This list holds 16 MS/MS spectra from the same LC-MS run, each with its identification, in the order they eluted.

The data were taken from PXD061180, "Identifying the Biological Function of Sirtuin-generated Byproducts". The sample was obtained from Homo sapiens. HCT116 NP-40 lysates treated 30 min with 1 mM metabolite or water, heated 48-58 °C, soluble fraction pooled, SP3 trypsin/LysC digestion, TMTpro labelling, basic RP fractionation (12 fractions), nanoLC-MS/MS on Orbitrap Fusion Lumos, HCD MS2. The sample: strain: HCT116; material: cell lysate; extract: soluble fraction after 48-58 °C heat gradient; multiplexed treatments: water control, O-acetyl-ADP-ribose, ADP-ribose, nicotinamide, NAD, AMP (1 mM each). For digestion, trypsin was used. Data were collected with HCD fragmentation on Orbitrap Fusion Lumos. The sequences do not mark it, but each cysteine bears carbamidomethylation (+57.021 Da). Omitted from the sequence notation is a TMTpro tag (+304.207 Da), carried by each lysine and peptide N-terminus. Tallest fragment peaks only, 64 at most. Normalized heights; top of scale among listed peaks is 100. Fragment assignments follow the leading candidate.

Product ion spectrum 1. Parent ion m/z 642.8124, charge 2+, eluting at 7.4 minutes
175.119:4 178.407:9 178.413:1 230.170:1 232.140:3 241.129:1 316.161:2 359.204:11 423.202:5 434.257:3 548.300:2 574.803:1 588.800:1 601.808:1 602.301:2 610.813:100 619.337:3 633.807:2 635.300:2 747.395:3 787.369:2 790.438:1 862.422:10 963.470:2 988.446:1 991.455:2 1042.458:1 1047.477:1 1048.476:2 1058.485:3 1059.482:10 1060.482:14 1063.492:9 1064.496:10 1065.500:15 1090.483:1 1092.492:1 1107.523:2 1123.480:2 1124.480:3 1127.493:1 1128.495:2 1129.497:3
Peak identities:
y1+ 175.119
y3+ 423.202
b1+ 434.257
b2+ 548.300
b3+ 619.337
b4+ 747.395
b5+ 862.422
b6+ 963.470
y3-CH4SO+ 359.204
y7-CH4SO+ 787.369
b7-H2O+ 1092.492
prec-CH4SO++ 610.813
prec-H2O++ 633.807
Shortlist:
* ENAQDTM[+15.9949]R (confidence 90%)

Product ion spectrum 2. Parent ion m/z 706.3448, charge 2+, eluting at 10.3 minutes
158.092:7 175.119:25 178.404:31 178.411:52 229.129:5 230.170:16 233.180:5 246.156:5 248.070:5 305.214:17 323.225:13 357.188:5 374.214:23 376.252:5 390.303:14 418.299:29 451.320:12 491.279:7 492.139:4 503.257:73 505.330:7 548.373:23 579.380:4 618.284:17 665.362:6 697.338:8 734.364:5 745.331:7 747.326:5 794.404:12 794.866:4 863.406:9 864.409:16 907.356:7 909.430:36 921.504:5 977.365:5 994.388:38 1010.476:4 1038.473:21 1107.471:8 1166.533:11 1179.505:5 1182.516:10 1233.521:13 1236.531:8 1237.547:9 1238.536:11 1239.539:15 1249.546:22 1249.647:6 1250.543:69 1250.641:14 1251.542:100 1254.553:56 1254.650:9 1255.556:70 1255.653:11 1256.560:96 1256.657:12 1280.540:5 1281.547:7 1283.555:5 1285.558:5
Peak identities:
y1+ 175.119
y2+ 246.156
y3+ 374.214
y4+ 503.257
y5+ 618.284
y6+ 747.326
y7+ 907.356
y8+ 994.388
b1+ 418.299
b2+ 505.330
b3+ 665.362
b4+ 794.404
b5+ 909.430
b6+ 1038.473
b7+ 1166.533
y1-NH3+ 158.092
y2-NH3+ 229.129
y3-NH3+ 357.188
y8-NH3+ 977.365
a1+ 390.303
a6+ 1010.476
prec-H2O++ 697.338
int(SCED) 492.139
whole tag 305.214
Shortlist:
* ISCEDEQAR (confidence 99%)

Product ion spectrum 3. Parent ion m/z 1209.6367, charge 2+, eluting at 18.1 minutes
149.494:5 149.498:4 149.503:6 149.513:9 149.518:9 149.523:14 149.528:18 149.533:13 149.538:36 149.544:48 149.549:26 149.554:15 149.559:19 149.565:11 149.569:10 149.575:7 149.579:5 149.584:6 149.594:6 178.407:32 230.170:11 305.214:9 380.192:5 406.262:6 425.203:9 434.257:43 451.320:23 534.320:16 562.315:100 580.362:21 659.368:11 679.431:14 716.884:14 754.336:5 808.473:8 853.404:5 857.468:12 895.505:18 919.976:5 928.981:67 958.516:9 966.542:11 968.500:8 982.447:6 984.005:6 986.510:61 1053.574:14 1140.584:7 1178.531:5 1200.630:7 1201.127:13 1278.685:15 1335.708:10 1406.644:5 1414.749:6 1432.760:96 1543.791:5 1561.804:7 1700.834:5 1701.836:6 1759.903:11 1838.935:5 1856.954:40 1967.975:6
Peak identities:
y1+ 451.320
y2+ 580.362
y3+ 679.431
y4+ 808.473
y5+ 895.505
y6+ 966.542
y7+ 1053.574
y9+ 1278.685
y10+ 1335.708
y11+ 1432.760
y11++ 716.884
y12+ 1561.804
y14+ 1759.903
y15+ 1856.954
y15++ 928.981
b1+ 434.257
b2+ 562.315
b3+ 659.368
b5+ 857.468
b6+ 986.510
b8+ 1140.584
y11-H2O+ 1414.749
y12-H2O+ 1543.791
y15-H2O++ 919.976
y16-H2O++ 984.005
b6-H2O+ 968.500
a1+ 406.262
a2+ 534.320
a6+ 958.516
prec-H2O++ 1200.630
prec-NH3++ 1201.127
int(PGPQ) 380.192
int(PPTE) 425.203
whole tag 305.214
Shortlist:
* EQPPTEPGPQSASEVEK (confidence 99%)

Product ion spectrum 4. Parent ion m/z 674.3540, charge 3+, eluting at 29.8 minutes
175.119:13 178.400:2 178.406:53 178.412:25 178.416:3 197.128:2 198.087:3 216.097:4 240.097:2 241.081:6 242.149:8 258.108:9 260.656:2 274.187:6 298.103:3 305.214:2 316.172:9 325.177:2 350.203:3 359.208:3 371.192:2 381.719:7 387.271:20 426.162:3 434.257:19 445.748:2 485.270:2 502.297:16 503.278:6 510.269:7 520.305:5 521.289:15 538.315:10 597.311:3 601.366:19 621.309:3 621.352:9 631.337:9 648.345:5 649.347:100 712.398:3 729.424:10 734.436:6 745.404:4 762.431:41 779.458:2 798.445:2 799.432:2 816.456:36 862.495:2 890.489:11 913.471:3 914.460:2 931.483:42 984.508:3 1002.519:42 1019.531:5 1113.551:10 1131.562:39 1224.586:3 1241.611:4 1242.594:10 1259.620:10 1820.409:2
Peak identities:
y1+ 175.119
y2+ 274.187
y3+ 387.271
y4+ 502.297
y5+ 601.366
y6+ 729.424
y7+ 816.456
y8+ 931.483
y9+ 1002.519
y10+ 1131.562
y11+ 1259.620
b1+ 434.257
b2+ 521.289
b3+ 649.347
b4+ 762.431
b5+ 890.489
b6+ 1019.531
y4-NH3+ 485.270
y6-NH3+ 712.398
y7-H2O+ 798.445
y7-NH3+ 799.432
y8-H2O+ 913.471
y8-NH3+ 914.460
y9-H2O+ 984.508
y10-H2O+ 1113.551
y11-H2O+ 1241.611
y11-NH3+ 1242.594
y11-H2O++ 621.309
b2-H2O+ 503.278
b3-H2O+ 631.337
b4-NH3+ 745.404
a3+ 621.352
a4+ 734.436
a5+ 862.495
int(SQ-H2O) 198.087
int(SQ) 216.097
int(QE-H2O) 240.097
int(QL) 242.149
int(QE) 258.108
int(LQE) 371.192
whole tag 305.214
Shortlist:
* ESQLQEADSQVDLVR (confidence 99%)

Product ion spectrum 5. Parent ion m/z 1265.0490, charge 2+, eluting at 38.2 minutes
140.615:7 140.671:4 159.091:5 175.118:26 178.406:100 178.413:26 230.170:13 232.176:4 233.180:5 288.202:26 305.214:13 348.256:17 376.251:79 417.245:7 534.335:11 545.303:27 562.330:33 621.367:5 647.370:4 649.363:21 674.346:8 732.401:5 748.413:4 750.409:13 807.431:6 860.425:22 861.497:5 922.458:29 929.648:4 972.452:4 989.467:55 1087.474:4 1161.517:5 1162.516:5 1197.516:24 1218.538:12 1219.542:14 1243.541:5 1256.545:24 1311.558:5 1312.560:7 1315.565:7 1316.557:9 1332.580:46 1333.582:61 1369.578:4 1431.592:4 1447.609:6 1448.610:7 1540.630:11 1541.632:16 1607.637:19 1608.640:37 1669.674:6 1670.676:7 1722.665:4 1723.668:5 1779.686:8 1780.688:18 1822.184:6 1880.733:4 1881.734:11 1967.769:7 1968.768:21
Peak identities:
y1+ 175.118
y2+ 288.202
y3+ 417.245
y4+ 545.303
y5+ 674.346
y6+ 860.425
y7+ 989.467
y9+ 1161.517
y10+ 1218.538
y11+ 1332.580
y12+ 1447.609
y13+ 1607.637
y14+ 1722.665
y15+ 1779.686
y16+ 1880.733
y17+ 1967.769
b1+ 376.251
b2+ 562.330
b3+ 649.363
b4+ 750.409
b5+ 807.431
b6+ 922.458
b8+ 1197.516
b9+ 1311.558
b12+ 1540.630
b13+ 1669.674
y8-NH3+ 1087.474
y11-NH3+ 1315.565
b4-H2O+ 732.401
a1+ 348.256
a2+ 534.335
a3+ 621.367
prec-NH3++ 1256.545
Imm-W 159.091
whole tag 305.214
y9+ M+1 1162.516
y10+ M+1 1219.542
b9+ M+1 1312.560
y11-NH3+ M+1 1316.557
y11+ M+1 1333.582
y12+ M+1 1448.610
b12+ M+1 1541.632
y13+ M+1 1608.640
b13+ M+1 1670.676
y14+ M+1 1723.668
Shortlist:
* AWSTGDCDNGGDEWEQEIR (confidence 99%)

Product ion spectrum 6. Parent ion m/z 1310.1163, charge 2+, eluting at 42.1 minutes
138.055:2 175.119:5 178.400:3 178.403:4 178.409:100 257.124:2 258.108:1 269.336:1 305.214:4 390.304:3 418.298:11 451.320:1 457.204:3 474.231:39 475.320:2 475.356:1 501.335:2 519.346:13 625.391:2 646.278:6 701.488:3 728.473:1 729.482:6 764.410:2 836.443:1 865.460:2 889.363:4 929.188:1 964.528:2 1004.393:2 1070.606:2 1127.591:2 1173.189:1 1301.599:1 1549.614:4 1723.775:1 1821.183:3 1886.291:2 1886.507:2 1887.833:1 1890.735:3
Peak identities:
y1+ 175.119
y4+ 474.231
y6+ 646.278
y8+ 889.363
y9+ 1004.393
y14+ 1549.614
y17+ 1890.735
b1+ 418.298
b2+ 519.346
b4+ 729.482
b7+ 1070.606
y4-NH3+ 457.204
b2-H2O+ 501.335
a1+ 390.304
a4+ 701.488
prec-NH3++ 1301.599
whole tag 305.214
Shortlist:
* LTPLPEDNSMNVDQDGDPSDR (confidence 90%)

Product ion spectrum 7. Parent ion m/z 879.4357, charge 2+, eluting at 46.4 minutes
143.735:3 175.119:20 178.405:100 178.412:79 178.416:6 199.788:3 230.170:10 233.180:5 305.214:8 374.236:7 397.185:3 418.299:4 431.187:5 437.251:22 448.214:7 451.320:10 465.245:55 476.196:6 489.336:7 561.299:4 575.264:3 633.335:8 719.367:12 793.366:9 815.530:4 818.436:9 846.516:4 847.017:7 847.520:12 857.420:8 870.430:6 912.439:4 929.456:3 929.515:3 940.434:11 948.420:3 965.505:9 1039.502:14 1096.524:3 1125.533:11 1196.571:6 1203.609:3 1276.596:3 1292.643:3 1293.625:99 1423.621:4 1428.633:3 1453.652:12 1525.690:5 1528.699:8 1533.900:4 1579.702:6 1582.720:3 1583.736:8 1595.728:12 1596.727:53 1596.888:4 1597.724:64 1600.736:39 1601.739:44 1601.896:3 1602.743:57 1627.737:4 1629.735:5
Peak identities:
y1+ 175.119
y4+ 448.214
y5+ 561.299
y7+ 719.367
y8+ 818.436
y9+ 965.505
y10+ 1125.533
y11+ 1196.571
y12+ 1293.625
b1+ 465.245
b3+ 633.335
b4+ 793.366
b5+ 940.434
b6+ 1039.502
b7+ 1096.524
y4-NH3+ 431.187
y12-NH3+ 1276.596
b9-H2O+ 1292.643
a1+ 437.251
a5+ 912.439
prec-H2O++ 870.430
int(PACF) 476.196
int(PACFV) 575.264
whole tag 305.214
Shortlist:
* CPACFVGTITGDR (confidence 99%)

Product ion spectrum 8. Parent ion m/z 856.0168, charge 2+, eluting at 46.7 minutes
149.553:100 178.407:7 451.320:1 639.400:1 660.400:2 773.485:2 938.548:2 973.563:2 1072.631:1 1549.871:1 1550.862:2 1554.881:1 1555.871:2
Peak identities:
y1+ 451.320
y3+ 639.400
y6+ 938.548
b3+ 660.400
b4+ 773.485
b6+ 973.563
b7+ 1072.631
Shortlist:
* QNLIAEVSTK (confidence 90%)

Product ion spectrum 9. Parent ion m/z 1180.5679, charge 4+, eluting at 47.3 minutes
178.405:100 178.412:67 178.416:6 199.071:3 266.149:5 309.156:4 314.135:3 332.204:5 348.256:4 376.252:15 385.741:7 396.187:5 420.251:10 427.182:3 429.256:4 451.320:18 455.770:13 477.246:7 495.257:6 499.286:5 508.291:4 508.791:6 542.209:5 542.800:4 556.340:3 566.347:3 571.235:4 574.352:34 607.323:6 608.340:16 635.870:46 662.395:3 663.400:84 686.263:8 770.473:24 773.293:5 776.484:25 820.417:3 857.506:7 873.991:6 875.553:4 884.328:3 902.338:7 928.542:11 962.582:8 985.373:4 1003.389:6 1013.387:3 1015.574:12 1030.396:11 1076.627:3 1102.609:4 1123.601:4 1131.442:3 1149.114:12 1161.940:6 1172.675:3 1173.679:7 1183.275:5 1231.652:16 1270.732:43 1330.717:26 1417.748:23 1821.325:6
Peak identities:
y1+ 451.320
y2+ 566.347
y3+ 663.400
y3++ 332.204
y4+ 776.484
y5+ 875.553
y6+ 962.582
y7+ 1076.627
y8+ 1173.679
y9+ 1270.732
y9++ 635.870
b1+ 376.252
b3+ 574.352
b5+ 770.473
b6+ 857.506
b7+ 928.542
b8+ 1015.574
b9+ 1102.609
b10+ 1231.652
b11+ 1330.717
b12+ 1417.748
b3-H2O+ 556.340
a1+ 348.256
int(PPN) 309.156
int(SPE) 314.135
int(PPNS) 396.187
int(PAEE) 427.182
int(PPNSV) 495.257
int(PAEED) 542.209
int(PESQE) 571.235
int(PPNSVL) 608.340
int(PESQED) 686.263
Shortlist:
* APTPVSASSEVSPESQEDSETPAEEDSGSEQPPNSVLPDK (confidence 90%)

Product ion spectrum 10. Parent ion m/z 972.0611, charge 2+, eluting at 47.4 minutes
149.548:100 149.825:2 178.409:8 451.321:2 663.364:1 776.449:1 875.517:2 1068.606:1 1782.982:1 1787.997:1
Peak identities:
y1+ 451.321
y7+ 1068.606
b4+ 663.364
b5+ 776.449
b6+ 875.517
Shortlist:
* TGAELVTCGSVLK (confidence 90%)

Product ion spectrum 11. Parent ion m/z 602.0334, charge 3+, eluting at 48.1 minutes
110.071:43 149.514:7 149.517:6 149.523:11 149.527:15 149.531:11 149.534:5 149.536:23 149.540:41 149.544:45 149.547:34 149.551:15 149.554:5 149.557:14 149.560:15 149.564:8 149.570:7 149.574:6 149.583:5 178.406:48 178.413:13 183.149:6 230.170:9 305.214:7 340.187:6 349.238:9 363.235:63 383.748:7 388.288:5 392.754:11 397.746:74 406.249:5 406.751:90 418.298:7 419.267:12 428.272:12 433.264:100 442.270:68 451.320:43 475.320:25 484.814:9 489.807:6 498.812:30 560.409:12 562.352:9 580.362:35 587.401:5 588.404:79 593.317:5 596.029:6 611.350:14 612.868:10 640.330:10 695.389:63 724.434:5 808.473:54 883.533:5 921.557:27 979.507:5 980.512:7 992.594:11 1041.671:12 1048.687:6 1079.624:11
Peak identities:
y1+ 451.320
y2+ 580.362
y3+ 695.389
y4+ 808.473
y5+ 921.557
y6+ 992.594
y7+ 1079.624
b1+ 418.298
b2+ 475.320
b3+ 588.404
b4++ 363.235
b5++ 406.751
b6+ 883.533
b6++ 442.270
b7++ 498.812
b9++ 612.868
y2-H2O+ 562.352
b5-H2O++ 397.746
b6-H2O++ 433.264
b7-H2O++ 489.807
a3+ 560.409
prec-H2O+++ 596.029
Imm-H 110.071
whole tag 305.214
Shortlist:
* LGIHSALLDEK (confidence 99%)

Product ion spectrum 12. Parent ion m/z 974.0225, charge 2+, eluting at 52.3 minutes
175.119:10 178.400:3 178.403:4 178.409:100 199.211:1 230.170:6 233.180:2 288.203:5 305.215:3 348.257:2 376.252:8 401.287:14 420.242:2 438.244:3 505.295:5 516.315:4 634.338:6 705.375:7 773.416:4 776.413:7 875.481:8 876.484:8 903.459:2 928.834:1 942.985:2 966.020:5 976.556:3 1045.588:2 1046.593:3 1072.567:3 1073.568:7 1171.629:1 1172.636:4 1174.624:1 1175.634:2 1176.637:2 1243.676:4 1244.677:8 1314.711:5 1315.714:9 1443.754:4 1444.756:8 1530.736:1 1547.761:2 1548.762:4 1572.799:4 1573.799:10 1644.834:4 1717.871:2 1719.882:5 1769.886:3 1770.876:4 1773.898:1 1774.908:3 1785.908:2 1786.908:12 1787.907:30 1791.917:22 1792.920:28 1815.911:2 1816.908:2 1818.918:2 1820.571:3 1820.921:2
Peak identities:
y1+ 175.119
y2+ 288.203
y3+ 401.287
y4+ 516.315
y6+ 773.416
y9+ 1072.567
y10+ 1171.629
b1+ 376.252
b2+ 505.295
b3+ 634.338
b4+ 705.375
b5+ 776.413
b6+ 875.481
b8+ 1045.588
b9+ 1174.624
a1+ 348.257
whole tag 305.215
b6+ M+1 876.484
b8+ M+1 1046.593
b9+ M+1 1175.634
b9+ M+2 1176.637
Shortlist:
* AEEAAVVAEQEDLLR (confidence 99%)

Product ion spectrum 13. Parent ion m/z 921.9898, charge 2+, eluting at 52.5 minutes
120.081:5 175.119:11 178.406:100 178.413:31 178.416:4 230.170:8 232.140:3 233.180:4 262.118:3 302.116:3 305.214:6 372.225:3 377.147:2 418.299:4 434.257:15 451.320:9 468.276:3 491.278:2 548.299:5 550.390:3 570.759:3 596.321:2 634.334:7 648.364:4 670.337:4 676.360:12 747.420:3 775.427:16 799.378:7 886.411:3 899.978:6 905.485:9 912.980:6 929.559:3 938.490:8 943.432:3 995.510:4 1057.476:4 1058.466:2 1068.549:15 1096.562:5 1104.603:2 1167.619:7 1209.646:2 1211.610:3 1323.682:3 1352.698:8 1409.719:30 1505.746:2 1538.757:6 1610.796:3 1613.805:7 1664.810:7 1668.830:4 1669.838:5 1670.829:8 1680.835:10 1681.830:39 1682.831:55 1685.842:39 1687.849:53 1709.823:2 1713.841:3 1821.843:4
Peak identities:
y1+ 175.119
y6+ 634.334
y7+ 747.420
y9+ 905.485
y10+ 1068.549
y11+ 1167.619
y13+ 1352.698
y14+ 1409.719
b1+ 434.257
b2+ 491.278
b3+ 548.299
b4+ 676.360
b5+ 775.427
b6+ 938.490
b7+ 995.510
b8+ 1096.562
b9+ 1209.646
b11+ 1323.682
y3-NH3+ 372.225
a4+ 648.364
prec-H2O++ 912.980
whole tag 305.214
Shortlist:
* EGGQVYGTLGGMLTR (confidence 99%)

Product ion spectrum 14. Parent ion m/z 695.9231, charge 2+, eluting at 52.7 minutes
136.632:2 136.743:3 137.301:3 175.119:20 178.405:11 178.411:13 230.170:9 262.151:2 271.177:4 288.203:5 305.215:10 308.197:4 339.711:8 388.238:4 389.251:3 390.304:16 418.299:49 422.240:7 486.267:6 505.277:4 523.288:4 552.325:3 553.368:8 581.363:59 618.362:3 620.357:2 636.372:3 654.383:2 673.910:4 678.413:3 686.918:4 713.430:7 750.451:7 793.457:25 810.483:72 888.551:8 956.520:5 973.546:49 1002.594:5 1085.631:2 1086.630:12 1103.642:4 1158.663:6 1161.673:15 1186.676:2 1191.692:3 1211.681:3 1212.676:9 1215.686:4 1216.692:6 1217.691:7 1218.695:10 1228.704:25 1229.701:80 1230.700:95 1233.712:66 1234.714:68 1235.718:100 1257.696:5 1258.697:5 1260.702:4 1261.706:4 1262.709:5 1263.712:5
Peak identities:
y1+ 175.119
y2+ 288.203
y3+ 389.251
y6+ 713.430
y7+ 810.483
y8+ 973.546
b1+ 418.299
b2+ 581.363
b3+ 678.413
b5+ 888.551
b6+ 1002.594
b7+ 1103.642
y2-NH3+ 271.177
y4-NH3+ 486.267
y7-NH3+ 793.457
y8-NH3+ 956.520
b7-H2O+ 1085.631
a1+ 390.304
a2+ 553.368
prec-H2O++ 686.918
int(PPL) 308.197
int(PPLN) 422.240
int(PPLNT) 523.288
int(PPLNTI) 636.372
whole tag 305.215
Shortlist:
* LYPPLNTIR (confidence 99%)

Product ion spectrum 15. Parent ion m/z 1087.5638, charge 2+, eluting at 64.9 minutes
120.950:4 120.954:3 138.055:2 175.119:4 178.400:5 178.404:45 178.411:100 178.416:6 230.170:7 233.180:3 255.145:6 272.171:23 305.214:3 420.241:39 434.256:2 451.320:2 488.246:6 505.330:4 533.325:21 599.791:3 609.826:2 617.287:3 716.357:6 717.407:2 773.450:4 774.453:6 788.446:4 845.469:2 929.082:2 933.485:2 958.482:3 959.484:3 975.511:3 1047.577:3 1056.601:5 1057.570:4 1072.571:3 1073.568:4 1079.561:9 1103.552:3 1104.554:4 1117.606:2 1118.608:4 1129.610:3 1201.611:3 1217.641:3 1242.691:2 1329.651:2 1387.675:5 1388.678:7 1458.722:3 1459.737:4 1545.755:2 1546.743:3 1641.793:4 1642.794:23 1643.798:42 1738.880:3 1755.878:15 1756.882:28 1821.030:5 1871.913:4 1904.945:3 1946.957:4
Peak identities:
y1+ 175.119
y2+ 272.171
y4+ 488.246
y5+ 617.287
y6+ 716.357
y8+ 958.482
y11+ 1329.651
y15+ 1641.793
b1+ 420.241
b2+ 533.325
b4+ 717.407
b5+ 788.446
b6+ 845.469
b8+ 1103.552
y2-NH3+ 255.145
a2+ 505.330
whole tag 305.214
y8+ M+1 959.484
Shortlist:
* DLPSAGEEILEVESEPR (confidence 99%)

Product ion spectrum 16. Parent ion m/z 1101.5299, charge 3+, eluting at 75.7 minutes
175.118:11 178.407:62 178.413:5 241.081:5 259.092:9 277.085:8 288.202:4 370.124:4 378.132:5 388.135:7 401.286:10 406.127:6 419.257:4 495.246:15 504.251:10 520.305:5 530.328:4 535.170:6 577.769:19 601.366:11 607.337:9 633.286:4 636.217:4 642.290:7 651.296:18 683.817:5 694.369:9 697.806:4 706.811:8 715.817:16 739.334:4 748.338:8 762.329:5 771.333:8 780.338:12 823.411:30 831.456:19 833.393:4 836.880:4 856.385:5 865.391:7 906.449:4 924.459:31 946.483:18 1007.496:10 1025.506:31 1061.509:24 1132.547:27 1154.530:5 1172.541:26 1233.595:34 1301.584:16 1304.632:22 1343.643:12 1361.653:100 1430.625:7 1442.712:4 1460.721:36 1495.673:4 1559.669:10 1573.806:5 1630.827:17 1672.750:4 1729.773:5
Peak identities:
y1+ 175.118
y2+ 288.202
y3+ 401.286
y4+ 530.328
y5+ 601.366
y7+ 831.456
y8+ 946.483
y9+ 1061.509
y10+ 1132.547
y11+ 1233.595
y12+ 1304.632
y13+ 1361.653
y14+ 1460.721
y15+ 1573.806
y16+ 1630.827
b1+ 419.257
b2+ 520.305
b3+ 607.337
b4+ 694.369
b5+ 823.411
b6+ 924.459
b7+ 1025.506
b8+ 1172.541
b9+ 1301.584
b10+ 1430.625
b11+ 1559.669
b12+ 1672.750
b13+ 1729.773
y13-H2O+ 1343.643
y14-H2O+ 1442.712
b6-H2O+ 906.449
b7-H2O+ 1007.496
b8-H2O+ 1154.530
b11-CH4SO+ 1495.673
int(EE-H2O) 241.081
int(EE) 259.092
int(M[+15.9949]E) 277.085
int(EEE-H2O) 370.124
int(TM[+15.9949]E) 378.132
int(EEE) 388.135
int(M[+15.9949]EE) 406.127
int(M[+15.9949]EEE) 535.170
Shortlist:
* NTSSETTM[+15.9949]EEELGLVGATADDTEAELIR (confidence 99%)